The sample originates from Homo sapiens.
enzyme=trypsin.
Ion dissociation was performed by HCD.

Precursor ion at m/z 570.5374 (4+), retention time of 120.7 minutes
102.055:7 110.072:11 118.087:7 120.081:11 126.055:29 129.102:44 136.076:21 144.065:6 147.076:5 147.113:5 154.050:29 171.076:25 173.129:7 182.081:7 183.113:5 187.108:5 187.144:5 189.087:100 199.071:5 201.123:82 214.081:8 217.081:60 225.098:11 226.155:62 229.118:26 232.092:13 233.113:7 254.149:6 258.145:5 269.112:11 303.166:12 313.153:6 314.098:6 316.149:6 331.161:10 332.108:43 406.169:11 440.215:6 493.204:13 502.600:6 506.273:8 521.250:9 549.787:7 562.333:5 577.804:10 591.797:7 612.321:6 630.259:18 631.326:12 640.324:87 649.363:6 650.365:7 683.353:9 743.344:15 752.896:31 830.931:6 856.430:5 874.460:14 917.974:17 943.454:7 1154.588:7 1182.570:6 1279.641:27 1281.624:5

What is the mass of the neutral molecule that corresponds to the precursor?
It comes to 2278.120 Da, via (m/z − 1.00728) × 4.

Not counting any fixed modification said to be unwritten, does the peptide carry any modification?
No.

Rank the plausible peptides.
{"SEDLSSGVPKPPAASILHSHSY": 0.99}

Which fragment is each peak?
102.055: imm E
110.072: imm H
136.076: imm Y
173.129: internal LS-CO
182.081: y1
183.113: internal LS-H2O
189.087: a2
199.071: b2-H2O
201.123: internal LS
214.081: internal SSG-H2O
217.081: b2
225.098: internal HS
226.155: internal PK
229.118: internal DL
232.092: internal SSG
254.149: internal GVP
269.112: y2
314.098: b3-H2O
316.149: internal DLS
331.161: internal SSGV
332.108: b3
406.169: y3
493.204: y4
562.333: internal PKPPAA
591.797: y11 2+
612.321: y18 3+
630.259: y5
640.324: y12 2+
743.344: y6
752.896: y14 2+
856.430: y7
874.460: y17 2+
917.974: y18 2+
943.454: y8
1279.641: y12

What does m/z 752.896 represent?
The signal at m/z 752.896 is annotated y14 2+: the last 14 residues (PKPPAASILHSHSY), charge 2+.